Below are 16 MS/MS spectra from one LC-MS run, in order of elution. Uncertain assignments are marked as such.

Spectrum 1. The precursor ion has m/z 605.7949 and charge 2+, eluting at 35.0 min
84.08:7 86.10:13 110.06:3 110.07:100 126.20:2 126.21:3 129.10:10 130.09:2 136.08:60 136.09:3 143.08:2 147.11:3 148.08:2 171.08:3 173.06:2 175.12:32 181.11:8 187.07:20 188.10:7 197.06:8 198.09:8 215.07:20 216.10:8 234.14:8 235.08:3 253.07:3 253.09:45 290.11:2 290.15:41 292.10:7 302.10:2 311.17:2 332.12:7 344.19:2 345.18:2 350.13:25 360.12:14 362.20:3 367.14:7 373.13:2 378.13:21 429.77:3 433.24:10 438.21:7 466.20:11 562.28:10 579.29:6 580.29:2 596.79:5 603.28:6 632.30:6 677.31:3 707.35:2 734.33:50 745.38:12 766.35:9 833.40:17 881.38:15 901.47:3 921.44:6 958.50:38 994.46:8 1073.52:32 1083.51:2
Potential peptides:
* HDGGVIQVDDR (prob. 75%)
Annotated peaks:
86.10 L/I immonium
110.07 H immonium
173.06 DG internal
175.12 y(1)
235.08 b(2)-H2O
253.09 b(2)
290.15 y(2)
292.10 b(3)-H2O
367.14 b(4)
438.21 a(5)
466.20 b(5)
579.29 b(6)
596.79 precursor-H2O^2+
632.30 y(5)
707.35 b(7)
745.38 y(6)
901.47 y(8)
921.44 b(9)
958.50 y(9)
1073.52 y(10)

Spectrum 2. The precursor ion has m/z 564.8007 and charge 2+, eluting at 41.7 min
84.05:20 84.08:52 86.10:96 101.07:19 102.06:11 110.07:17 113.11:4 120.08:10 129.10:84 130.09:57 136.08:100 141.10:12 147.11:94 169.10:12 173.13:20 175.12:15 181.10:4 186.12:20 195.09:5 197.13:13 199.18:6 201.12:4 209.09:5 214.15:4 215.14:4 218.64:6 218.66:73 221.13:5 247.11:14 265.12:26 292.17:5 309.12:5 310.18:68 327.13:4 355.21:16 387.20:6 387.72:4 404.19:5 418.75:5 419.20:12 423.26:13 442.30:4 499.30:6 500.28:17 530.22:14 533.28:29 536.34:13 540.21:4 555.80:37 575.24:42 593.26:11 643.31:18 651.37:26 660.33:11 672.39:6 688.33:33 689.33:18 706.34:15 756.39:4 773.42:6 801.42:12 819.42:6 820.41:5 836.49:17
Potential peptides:
* EYK[Carbamidomethyl]DILYK (prob. 75%)
Annotated peaks:
84.05 E-H2O immonium
84.08 K-NH3 immonium
86.10 L/I immonium
102.06 a(1)
129.10 y(1)-H2O
130.09 y(1)-NH3
136.08 Y immonium
147.11 y(1)
265.12 a(2)
292.17 y(2)-H2O
310.18 y(2)
418.75 y(6)^2+
423.26 y(3)
500.28 y(7)^2+
536.34 y(4)
555.80 precursor-H2O^2+
575.24 b(4)-H2O
593.26 b(4)
651.37 y(5)
688.33 b(5)-H2O
689.33 b(5)-NH3
706.34 b(5)
801.42 b(6)-H2O
819.42 b(6)
836.49 y(6)

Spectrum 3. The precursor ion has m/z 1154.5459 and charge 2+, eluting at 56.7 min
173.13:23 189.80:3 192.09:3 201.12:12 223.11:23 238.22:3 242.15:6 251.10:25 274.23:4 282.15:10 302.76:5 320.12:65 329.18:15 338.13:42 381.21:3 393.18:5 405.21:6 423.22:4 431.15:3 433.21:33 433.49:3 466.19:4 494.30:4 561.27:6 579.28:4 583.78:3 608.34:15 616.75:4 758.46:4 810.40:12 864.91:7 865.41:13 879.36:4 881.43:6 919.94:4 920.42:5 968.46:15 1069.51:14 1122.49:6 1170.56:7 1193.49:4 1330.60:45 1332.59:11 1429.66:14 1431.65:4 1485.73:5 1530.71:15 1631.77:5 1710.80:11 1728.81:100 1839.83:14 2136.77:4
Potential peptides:
* SYSIQPTTVC[Carbamidomethyl]TTSASDNSFIK picked at isotope +1 (prob. 99%)
PTMs: carbamidomethylation on C10
Calculated mass: 2306.0736 Da
Matched intensity: 84%
Cleavages seen: 14 of 20
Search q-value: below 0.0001
Annotated peaks:
173.13 SI-CO internal
201.12 SI internal
223.11 a(2)
242.15 IQ internal
251.10 b(2)
320.12 b(3)-H2O
329.18 SIQ internal
338.13 b(3)
433.21 b(4)-H2O
494.30 y(4)
561.27 b(5)-H2O
579.28 b(5)
608.34 y(5)
810.40 y(7)
864.91 y(16)^2+
865.41 y(16)^2+ M+1
881.43 y(8)
919.94 y(17)-H2O^2+
920.42 y(17)-NH3^2+
968.46 y(9)
1069.51 y(10)
1170.56 y(11)
1330.60 y(12)
1429.66 y(13)
1530.71 y(14)
1631.77 y(15)
1710.80 y(16)-H2O
1728.81 y(16)
1839.83 y(17)-NH3

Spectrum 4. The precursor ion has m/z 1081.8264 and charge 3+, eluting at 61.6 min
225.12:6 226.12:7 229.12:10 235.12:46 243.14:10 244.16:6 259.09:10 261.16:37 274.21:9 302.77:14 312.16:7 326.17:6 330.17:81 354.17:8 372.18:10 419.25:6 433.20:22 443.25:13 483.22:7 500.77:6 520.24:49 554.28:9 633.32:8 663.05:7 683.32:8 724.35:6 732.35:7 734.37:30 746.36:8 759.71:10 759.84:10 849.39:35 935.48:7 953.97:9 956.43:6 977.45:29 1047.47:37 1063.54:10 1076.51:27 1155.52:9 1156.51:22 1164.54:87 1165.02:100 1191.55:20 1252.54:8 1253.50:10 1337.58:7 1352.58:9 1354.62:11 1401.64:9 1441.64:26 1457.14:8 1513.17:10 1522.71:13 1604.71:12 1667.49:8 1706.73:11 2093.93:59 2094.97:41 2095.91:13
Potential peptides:
* TVELEEVDPHPQYTYSYDVQDTLSGDNK picked at isotope +1 (prob. 99%)
PTMs: none
Calculated mass: 3241.4575 Da
Matched intensity: 66%
Cleavages seen: 16 of 27
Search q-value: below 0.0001
Annotated peaks:
225.12 EL-H2O internal
226.12 PQ internal
229.12 VE internal
235.12 PH internal
243.14 EL internal
259.09 EE internal
261.16 y(2)
312.16 b(3)-H2O
330.17 b(3)
372.18 ELE internal
433.20 y(4)
443.25 b(4)
520.24 y(5)
554.28 b(5)-H2O
633.32 y(6)
683.32 b(6)-H2O
734.37 y(7)
849.39 y(8)
977.45 y(9)
1047.47 y(18)^2+
1076.51 y(10)
1155.52 y(20)-H2O^2+
1164.54 y(20)^2+
1191.55 y(11)
1337.58 y(12)-NH3
1354.62 y(12)
1441.64 y(13)
1457.14 y(25)^2+
1513.17 y(26)-NH3^2+
1604.71 y(14)
2093.93 y(18)

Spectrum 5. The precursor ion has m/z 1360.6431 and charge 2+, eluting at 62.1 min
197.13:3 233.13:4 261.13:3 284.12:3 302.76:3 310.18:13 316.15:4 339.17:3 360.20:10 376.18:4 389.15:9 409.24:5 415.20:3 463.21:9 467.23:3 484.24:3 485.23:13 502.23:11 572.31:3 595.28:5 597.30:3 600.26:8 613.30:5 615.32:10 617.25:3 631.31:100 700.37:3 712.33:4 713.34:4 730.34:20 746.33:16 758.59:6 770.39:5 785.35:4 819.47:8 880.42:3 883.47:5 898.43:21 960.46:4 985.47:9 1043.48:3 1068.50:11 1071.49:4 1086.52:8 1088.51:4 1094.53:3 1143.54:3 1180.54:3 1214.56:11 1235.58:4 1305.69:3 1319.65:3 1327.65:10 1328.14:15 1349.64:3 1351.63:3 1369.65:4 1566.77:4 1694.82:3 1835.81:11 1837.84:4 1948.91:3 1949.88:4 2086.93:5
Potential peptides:
* M[Oxidation]LVATTHLGSEN[Deamidated]VNFQMEQYVYK picked at isotope +1 (prob. 65%)
* M[Oxidation]LVATTHLGSENVN[Deamidated]FQMEQYVYK picked at isotope +1 (prob. 15%)
* M[Oxidation]LVATTHLGSENVNFQMEQYVYK picked at isotope +2 (prob. 10%)
The 1 Da shift has two readings: isotope or deamidation.
Annotated peaks (best match):
197.13 b(2)-CH4SO
233.13 a(2)
261.13 b(2)
310.18 y(2)
360.20 b(3)
389.15 QME internal
409.24 y(3)
572.31 y(4)
615.32 b(6)-H2O
700.37 y(5)
770.39 b(7)
819.47 b(8)-CH4SO
880.42 b(16)^2+
883.47 b(8)
960.46 y(7)
1071.49 y(8)-NH3
1088.51 y(8)
1094.53 y(18)^2+
1180.54 y(20)^2+
1235.58 y(9)
1328.14 precursor-CH4SO^2+
1349.64 y(10)
1351.63 precursor-NH3^2+
1949.88 y(16)
2086.93 y(17)

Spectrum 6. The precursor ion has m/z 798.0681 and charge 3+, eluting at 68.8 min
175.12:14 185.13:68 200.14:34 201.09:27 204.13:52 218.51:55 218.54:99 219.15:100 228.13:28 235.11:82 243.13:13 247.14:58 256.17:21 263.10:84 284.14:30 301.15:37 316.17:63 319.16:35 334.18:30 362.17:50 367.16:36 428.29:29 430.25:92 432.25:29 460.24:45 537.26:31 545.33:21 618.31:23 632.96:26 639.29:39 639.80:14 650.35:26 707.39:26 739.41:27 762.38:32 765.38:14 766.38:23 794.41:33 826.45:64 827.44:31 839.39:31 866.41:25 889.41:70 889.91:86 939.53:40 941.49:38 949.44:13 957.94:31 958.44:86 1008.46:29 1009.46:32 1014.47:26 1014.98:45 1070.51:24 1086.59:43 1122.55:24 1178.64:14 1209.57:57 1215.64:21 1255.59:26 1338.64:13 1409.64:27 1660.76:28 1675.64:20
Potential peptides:
* VFSVNLASDNEEFLSGHIIDGK picked at isotope +1 (prob. 98%)
PTMs: none
Calculated mass: 2390.1754 Da
Matched intensity: 27%
Cleavages seen: 13 of 21
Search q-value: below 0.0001
Annotated peaks:
204.13 y(2)
219.15 a(2)
247.14 b(2)
301.15 y(3)-H2O
316.17 b(3)-H2O
319.16 y(3)
334.18 b(3)
432.25 y(4)
545.33 y(5)
739.41 y(7)
826.45 y(8)
866.41 y(16)^2+
939.53 y(9)
1086.59 y(10)
1215.64 y(11)
1660.76 y(15)

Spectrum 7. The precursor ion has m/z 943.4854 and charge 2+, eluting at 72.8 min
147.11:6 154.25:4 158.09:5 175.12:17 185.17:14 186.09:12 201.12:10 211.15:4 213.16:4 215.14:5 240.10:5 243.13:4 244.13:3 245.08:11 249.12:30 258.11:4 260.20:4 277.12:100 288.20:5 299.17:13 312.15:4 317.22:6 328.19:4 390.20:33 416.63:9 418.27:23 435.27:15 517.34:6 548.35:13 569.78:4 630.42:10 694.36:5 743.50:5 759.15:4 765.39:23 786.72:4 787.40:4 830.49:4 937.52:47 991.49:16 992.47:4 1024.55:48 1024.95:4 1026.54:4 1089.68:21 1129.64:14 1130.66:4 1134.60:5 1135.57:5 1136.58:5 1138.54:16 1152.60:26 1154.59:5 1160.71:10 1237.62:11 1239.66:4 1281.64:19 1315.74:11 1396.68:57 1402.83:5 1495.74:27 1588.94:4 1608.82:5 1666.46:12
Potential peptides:
* FEIVDEQSPYEIFIR picked at isotope +1 (prob. 90%)
PTMs: none
Calculated mass: 1883.9305 Da
Matched intensity: 62%
Cleavages seen: 11 of 14
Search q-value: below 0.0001
Annotated peaks:
158.09 y(1)-NH3
175.12 y(1)
185.17 IV-CO internal
213.16 IV internal
215.14 EI-CO internal
240.10 EQ-H2O internal
243.13 EI internal
245.08 DE internal
249.12 a(2)
258.11 EQ internal
277.12 b(2)
288.20 y(2)
328.19 IVD internal
390.20 b(3)
435.27 y(3)
548.35 y(4)
937.52 y(7)
1024.55 y(8)
1134.60 y(9)-H2O
1135.57 y(9)-NH3
1136.58 y(9)-NH3 M+1
1152.60 y(9)
1281.64 y(10)
1396.68 y(11)
1495.74 y(12)
1608.82 y(13)

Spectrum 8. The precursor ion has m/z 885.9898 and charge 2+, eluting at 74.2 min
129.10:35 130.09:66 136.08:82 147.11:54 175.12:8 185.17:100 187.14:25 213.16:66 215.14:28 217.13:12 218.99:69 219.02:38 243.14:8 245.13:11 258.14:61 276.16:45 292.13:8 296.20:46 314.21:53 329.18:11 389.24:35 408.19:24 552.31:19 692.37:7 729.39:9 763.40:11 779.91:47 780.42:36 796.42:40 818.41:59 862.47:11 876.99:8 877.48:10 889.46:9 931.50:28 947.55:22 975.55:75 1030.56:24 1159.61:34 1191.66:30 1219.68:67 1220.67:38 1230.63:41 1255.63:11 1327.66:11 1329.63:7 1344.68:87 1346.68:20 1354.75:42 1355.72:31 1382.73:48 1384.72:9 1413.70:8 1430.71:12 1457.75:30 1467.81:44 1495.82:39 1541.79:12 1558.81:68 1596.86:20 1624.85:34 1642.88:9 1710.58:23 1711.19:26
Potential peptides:
* LVTLNAEVIPFYLEK, carrying a sodium ion in place of a proton (+21.982 Da) at an undetermined site (prob. 90%)
Annotated peaks:
129.10 y(1)-H2O
130.09 y(1)-NH3
136.08 Y immonium
147.11 y(1)
185.17 a(2)
187.14 TL-CO internal
213.16 b(2)
215.14 TL internal
217.13 PF-CO internal
243.14 LE internal
245.13 PF internal
258.14 y(2)-H2O
276.16 y(2)
296.20 b(3)-H2O
314.21 b(3)
329.18 TLN internal
389.24 y(3)
408.19 PFY internal
552.31 y(4)
729.39 y(12)^2+
763.40 b(7)
779.91 y(13)^2+
796.42 y(6)
862.47 b(8)
876.99 precursor-H2O^2+
877.48 precursor-NH3^2+
947.55 a(9)
975.55 b(9)
1159.61 y(9)
1219.68 b(11)
1230.63 y(10)
1327.66 y(11)-NH3
1344.68 y(11)
1354.75 a(12)
1382.73 b(12)
1457.75 y(12)
1495.82 b(13)
1541.79 y(13)-NH3
1558.81 y(13)
1596.86 a(14)
1624.85 b(14)

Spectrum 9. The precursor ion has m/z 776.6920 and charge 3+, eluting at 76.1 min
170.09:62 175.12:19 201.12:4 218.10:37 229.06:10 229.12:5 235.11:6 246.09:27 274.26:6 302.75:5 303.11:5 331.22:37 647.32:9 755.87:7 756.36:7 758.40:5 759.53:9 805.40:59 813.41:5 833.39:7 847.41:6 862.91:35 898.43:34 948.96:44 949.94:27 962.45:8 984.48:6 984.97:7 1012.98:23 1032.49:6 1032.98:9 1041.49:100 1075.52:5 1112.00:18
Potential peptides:
* NMGGATADVMC[Carbamidomethyl]EILAFEADRR picked at isotope +1 (prob. 99%)
PTMs: carbamidomethylation on C11
Calculated mass: 2326.0504 Da
Matched intensity: 71%
Cleavages seen: 10 of 20
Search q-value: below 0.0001
Annotated peaks:
175.12 y(1)
218.10 a(2)
229.06 b(2)-NH3
246.09 b(2)
303.11 b(3)
331.22 y(2)
755.87 y(12)^2+
805.40 y(13)^2+
847.41 y(7)-NH3
862.91 y(14)^2+
898.43 y(15)^2+
948.96 y(16)^2+
984.48 y(17)^2+
1012.98 y(18)^2+
1032.49 y(19)-H2O^2+
1032.98 y(19)-NH3^2+
1041.49 y(19)^2+

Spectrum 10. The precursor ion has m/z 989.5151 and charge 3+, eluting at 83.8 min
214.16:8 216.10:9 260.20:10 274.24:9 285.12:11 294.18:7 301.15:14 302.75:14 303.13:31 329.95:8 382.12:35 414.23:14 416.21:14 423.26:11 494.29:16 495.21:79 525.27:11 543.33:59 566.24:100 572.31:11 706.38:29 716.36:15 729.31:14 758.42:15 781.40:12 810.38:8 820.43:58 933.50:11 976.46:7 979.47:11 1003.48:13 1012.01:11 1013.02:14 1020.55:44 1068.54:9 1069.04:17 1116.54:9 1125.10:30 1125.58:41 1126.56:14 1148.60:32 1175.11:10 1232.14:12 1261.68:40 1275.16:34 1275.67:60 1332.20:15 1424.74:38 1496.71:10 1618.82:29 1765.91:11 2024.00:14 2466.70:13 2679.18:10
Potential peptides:
* SSQISNVLIEQ[Deamidated]FGHYLQSINYPTVAR picked at isotope +1 (prob. 60%)
* SSQISNVLIEQFGHYLQSINYPTVAR picked at isotope +2 (prob. 30%)
The 1 Da shift has two readings: isotope or deamidation.
Annotated peaks (best match):
216.10 SQ internal
285.12 b(3)-H2O
301.15 SNV internal
303.13 b(3)
414.23 ISNV internal
416.21 b(4)
543.33 y(5)
706.38 y(6)
716.36 b(7)
781.40 y(13)^2+
820.43 y(7)
933.50 y(8)
1003.48 y(17)-H2O^2+
1020.55 y(9)
1069.04 y(18)^2+
1125.58 y(19)^2+
1148.60 y(10)
1175.11 y(20)^2+
1232.14 y(21)^2+
1261.68 y(11)
1275.67 y(22)^2+
1332.20 y(23)^2+
1424.74 y(12)
1618.82 y(14)
1765.91 y(15)
2024.00 y(17)

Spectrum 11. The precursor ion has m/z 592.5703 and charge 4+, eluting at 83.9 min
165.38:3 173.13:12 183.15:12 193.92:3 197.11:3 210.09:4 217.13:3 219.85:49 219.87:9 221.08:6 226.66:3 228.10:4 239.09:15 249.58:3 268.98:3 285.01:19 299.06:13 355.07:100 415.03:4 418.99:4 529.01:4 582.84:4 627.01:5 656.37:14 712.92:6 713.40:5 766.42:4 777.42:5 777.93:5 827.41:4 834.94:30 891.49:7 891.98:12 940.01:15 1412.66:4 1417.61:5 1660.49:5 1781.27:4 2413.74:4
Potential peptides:
* ASSLEPLDELFERLPIFHPR picked at isotope +1 (prob. 90%)
PTMs: none
Calculated mass: 2365.2430 Da
Matched intensity: 23%
Cleavages seen: 7 of 19
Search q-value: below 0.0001
Annotated peaks:
228.10 b(3)-H2O
582.84 y(9)^2+
627.01 y(15)^3+
656.37 y(10)^2+
712.92 y(11)^2+
777.42 y(12)^2+
777.93 y(12)^2+ M+1
834.94 y(13)^2+
891.49 y(14)^2+
940.01 y(15)^2+

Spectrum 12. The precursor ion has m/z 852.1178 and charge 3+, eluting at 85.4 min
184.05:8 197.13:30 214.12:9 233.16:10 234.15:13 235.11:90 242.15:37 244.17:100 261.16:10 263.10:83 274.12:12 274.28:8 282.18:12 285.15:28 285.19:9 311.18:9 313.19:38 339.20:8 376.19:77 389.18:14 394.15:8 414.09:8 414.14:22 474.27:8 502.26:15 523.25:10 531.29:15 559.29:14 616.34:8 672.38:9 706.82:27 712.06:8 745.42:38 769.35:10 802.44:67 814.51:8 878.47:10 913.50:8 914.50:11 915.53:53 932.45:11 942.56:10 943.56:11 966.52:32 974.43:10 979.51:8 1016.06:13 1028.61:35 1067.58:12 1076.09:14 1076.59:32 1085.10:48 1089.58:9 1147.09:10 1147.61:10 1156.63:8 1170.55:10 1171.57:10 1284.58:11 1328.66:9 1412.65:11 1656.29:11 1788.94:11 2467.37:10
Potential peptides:
* FDLFDEAKGFKVENLVAQLGQGK picked at isotope +1 (prob. 50%)
Annotated peaks:
235.11 a(2)
263.10 b(2)
313.19 AQL internal
376.19 b(3)
523.25 b(4)
1016.06 y(19)^2+
1089.58 y(20)^2+
1156.63 y(11)
1170.55 b(10)

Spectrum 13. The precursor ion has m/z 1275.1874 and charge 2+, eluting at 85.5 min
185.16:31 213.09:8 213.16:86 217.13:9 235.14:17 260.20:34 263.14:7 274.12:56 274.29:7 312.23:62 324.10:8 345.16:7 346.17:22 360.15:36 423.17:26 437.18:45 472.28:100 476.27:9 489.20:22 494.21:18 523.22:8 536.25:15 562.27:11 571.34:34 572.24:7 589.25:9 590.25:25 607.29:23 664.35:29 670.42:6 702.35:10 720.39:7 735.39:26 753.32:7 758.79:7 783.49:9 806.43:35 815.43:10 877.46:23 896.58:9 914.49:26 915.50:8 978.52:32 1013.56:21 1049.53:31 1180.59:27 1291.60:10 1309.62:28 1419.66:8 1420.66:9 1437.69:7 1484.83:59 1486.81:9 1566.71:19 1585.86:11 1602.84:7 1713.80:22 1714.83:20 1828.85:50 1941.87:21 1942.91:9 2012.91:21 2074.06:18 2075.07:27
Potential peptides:
* VIVYPFDETPAGYAELLVVPDLK picked at isotope +1 (prob. 99%)
PTMs: none
Calculated mass: 2547.3512 Da
Matched intensity: 40%
Cleavages seen: 10 of 22
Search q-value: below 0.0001
Annotated peaks:
185.16 a(2)
213.16 b(2)
260.20 y(2)
312.23 b(3)
360.15 PFD internal
472.28 y(4)
489.20 PFDE internal
523.22 YPFD internal
571.34 y(5)
590.25 PFDET internal
670.42 y(6)
783.49 y(7)
896.58 y(8)
1484.83 y(14)
2074.06 y(19)
2075.07 y(19) M+1

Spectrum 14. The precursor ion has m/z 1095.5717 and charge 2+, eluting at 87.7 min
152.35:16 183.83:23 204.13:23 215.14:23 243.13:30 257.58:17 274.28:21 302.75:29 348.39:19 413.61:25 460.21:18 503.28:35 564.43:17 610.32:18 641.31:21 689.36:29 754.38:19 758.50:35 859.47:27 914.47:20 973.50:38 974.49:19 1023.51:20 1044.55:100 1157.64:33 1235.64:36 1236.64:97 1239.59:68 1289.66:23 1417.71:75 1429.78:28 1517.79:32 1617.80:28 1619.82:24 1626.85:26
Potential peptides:
* LETDLTVEMLANGLWDQLK picked at isotope +1 (prob. 90%)
PTMs: none
Calculated mass: 2188.1086 Da
Matched intensity: 37%
Cleavages seen: 8 of 18
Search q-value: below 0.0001
Annotated peaks:
215.14 a(2)
243.13 b(2)
503.28 y(4)
689.36 y(5)
859.47 y(7)
914.47 y(16)-H2O^2+
973.50 y(8)
1044.55 y(9)
1157.64 y(10)
1417.71 y(12)

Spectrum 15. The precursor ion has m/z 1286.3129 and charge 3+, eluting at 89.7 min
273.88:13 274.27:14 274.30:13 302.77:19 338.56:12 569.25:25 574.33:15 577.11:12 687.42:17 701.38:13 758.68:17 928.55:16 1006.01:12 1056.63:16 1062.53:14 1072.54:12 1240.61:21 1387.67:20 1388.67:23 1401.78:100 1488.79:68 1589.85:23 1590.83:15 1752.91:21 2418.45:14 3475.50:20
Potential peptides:
* LIHNINYWADFPIDQDFYTSPTFQQILNATLR picked at isotope +2 (prob. 85%)
PTMs: none
Calculated mass: 3853.9104 Da
Matched intensity: 53%
Cleavages seen: 9 of 31
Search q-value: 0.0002
Annotated peaks:
569.25 PIDQD internal
574.33 y(5)
687.42 y(6)
928.55 y(8)
1056.63 y(9)
1240.61 b(10)
1387.67 b(11)
1388.67 b(11) M+1
1401.78 y(12)
1589.85 y(14)
1752.91 y(15)

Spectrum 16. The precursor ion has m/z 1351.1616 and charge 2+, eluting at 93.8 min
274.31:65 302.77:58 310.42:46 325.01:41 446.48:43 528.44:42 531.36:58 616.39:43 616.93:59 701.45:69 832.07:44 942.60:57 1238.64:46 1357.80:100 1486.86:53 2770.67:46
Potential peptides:
* DSFC[Carbamidomethyl]TFNDDIQGTASVAVAGLLASLK picked at isotope +1 (prob. 25%)
* DSFC[Carbamidomethyl]TFNDDIQ[Deamidated]GTASVAVAGLLASLK (prob. 25%)
* DSFC[Carbamidomethyl]TFN[Deamidated]DDIQGTASVAVAGLLASLK (prob. 10%)
The 1 Da shift has two readings: isotope or deamidation.
Annotated peaks (best match):
531.36 y(5)
701.45 y(7)
942.60 y(10)
1357.80 y(15)

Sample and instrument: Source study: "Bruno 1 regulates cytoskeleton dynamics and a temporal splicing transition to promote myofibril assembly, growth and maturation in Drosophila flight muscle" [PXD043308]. This one is from Drosophila melanogaster. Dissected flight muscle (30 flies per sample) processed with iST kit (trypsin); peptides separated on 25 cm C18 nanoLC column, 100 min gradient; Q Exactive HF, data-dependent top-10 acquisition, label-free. Experimental condition: material: flight muscle. The peptides result from digestion with trypsin. Instrument: Q Exactive HF; fragmentation: HCD.